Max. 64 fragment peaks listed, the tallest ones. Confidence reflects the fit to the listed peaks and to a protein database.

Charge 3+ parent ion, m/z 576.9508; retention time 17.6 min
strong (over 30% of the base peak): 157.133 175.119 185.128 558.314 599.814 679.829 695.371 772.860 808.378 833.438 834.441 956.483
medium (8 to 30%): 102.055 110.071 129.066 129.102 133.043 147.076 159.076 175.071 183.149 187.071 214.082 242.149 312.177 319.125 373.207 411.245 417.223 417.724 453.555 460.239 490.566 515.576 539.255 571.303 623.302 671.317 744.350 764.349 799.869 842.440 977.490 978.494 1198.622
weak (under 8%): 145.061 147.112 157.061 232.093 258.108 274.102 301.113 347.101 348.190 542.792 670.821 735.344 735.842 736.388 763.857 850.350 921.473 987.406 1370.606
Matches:
  LAGEC[Carbamidomethyl]GGKNFHFVHR (99%)
Elemental formula: C76H113N25O20S
Error: -0.5 ppm
Matched intensity: 69%
Source protein: Delta-1-pyrroline-5-carboxylate dehydrogenase, mitochondrial (ALDH4A1, P30038)
Organism: Homo sapiens
Stretches of unproven order: none
Assignments: [(175.12, "y(1)"), (312.18, "y(2)"), (411.25, "y(3)"), (558.31, "y(4)"), (695.37, "y(5)"), (348.19, "y(5)^2"), (842.44, "y(6)"), (956.48, "y(7)"), (542.79, "y(8)^2"), (571.30, "y(9)^2"), (1198.62, "y(10)"), (599.81, "y(10)^2"), (679.83, "y(11)^2"), (744.35, "y(12)^2"), (772.86, "y(13)^2"), (515.58, "y(13)^3"), (808.38, "y(14)^2"), (539.26, "y(14)^3"), (185.13, "b(2)"), (242.15, "b(3)"), (671.32, "y(11)-NH3^2"), (735.34, "y(12)-H2O^2"), (735.84, "y(12)-NH3^2"), (763.86, "y(13)-H2O^2"), (764.35, "y(13)-NH3^2"), (799.87, "y(14)-NH3^2"), (157.13, "a(2)"), (129.07, "int. AG"), (159.08, "int. GE-CO"), (187.07, "int. GE"), (258.11, "int. AGE"), (347.10, "int. GEC[Carbamidomethyl]"), (102.06, "E immonium"), (110.07, "H immonium"), (133.04, "C(cam) immonium")]

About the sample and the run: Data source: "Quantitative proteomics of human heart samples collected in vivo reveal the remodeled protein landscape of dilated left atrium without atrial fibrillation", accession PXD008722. Source species: Homo sapiens. The sample: material: right atrium biopsy; clinical group: mitral valve regurgitation; fraction: 9. Proteins were proteolysed with trypsin. Acquisition: HCD on Q Exactive.